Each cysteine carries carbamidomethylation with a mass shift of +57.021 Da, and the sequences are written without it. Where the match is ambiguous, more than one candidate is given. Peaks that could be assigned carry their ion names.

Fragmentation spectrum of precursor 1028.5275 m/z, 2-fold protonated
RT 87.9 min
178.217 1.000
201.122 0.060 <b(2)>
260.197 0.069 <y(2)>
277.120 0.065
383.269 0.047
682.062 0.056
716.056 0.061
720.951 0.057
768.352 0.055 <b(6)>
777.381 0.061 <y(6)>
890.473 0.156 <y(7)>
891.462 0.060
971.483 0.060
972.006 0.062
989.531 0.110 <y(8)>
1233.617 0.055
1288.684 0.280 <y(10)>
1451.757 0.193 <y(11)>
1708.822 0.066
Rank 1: SLFEQYGK(gg)VLECDIIK (strong, 90%)
Elemental formula: C92H146N22O29S
Calculated mass: 2055.0347 Da
Precursor error: +2.8 ppm
Bond coverage: 7 of 15
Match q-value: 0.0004
Order not fixed by the main ion series: S1-L2, F3-Q5, G7-K8, E11-I14, I15-K16

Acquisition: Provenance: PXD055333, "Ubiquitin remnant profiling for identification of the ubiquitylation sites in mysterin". Sample from Homo sapiens. Conditions of this sample: strain: HEK293T; material: cells; genotype: mysterin RING finger mutant (H4014N) overexpression; extract: K-ε-GG ubiquitin remnant peptide enrichment. Proteolysis was carried out with trypsin. Fragmentation by HCD; spectra measured on Orbitrap Fusion Lumos.